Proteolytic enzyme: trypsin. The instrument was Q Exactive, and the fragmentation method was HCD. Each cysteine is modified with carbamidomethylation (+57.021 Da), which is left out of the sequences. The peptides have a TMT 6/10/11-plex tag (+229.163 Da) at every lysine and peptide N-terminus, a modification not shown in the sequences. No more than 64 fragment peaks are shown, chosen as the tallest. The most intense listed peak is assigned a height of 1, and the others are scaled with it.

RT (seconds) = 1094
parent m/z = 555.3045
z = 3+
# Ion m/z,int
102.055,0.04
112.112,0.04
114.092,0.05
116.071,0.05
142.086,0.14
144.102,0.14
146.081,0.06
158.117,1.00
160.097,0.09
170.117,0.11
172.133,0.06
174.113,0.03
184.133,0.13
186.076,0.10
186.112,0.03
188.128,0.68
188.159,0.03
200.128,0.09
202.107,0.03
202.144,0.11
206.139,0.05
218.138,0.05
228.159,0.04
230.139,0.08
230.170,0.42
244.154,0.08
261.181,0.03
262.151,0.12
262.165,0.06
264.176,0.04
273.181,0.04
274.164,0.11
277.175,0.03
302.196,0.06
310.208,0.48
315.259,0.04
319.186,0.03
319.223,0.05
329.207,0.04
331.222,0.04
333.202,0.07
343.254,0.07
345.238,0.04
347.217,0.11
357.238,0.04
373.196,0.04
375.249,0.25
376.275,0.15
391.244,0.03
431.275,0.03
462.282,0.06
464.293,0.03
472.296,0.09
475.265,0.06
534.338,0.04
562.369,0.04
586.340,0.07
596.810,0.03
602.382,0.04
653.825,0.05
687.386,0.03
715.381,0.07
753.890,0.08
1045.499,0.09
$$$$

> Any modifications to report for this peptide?
None.

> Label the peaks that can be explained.
y1 +K at 376.28, y3++ +SR at 310.21, y6++ +SQD at 475.27, y8++ +NE at 596.81, b1 +L at 343.25, b2 +E at 472.30, b3 +N at 586.34, b4 +E at 715.38, b7 +SQD at 1045.50, y3-NH3 at 602.38, a1 at 315.26, a4 at 687.39, imm(E) at 102.06, intact tag at 230.17

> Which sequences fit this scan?
LENESQDSRK (0.99)

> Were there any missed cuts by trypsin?
Missed sites: 1, after R9.

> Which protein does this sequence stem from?
Nestin (Nes, Q6P5H2), residues 1000 to 1009.